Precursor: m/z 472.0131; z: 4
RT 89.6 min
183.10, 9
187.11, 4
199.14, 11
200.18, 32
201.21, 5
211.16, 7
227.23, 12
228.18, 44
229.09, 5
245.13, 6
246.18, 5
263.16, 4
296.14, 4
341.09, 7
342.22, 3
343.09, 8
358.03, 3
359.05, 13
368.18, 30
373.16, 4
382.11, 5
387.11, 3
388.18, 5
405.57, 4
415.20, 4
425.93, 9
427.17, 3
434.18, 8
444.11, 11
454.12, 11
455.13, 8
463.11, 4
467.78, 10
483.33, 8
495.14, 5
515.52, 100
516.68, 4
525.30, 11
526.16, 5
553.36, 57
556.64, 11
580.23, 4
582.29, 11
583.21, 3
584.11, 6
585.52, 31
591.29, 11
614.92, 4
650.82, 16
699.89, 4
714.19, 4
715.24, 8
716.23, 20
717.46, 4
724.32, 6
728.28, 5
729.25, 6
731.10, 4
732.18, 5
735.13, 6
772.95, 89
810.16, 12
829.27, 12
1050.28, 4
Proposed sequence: INIPFHIAEDPLHAVAK - 0.99
Modifications: none | Calculated mass: 1884.0258 Da | Matched intensity: 49% | Cleavages seen: 10 of 16 | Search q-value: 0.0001
Fragment annotation: 388.18 y4; 525.30 y5; 368.18 y7²⁺; 425.93 y8²⁺; 582.29 y11²⁺; 650.82 y12²⁺; 724.32 y13²⁺; 772.95 y14²⁺; 829.27 y15²⁺; 553.36 y15³⁺; 228.18 b2; 585.52 b5; 454.12 b8²⁺; 211.16 b2-NH3; 200.18 a2 or y2-H2O; 467.78 precursor-H2O⁴⁺

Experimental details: The protease here was trypsin. Spectra were recorded on Orbitrap Fusion Lumos using HCD fragmentation. Expect fragment mass errors of up to 0.5 m/z.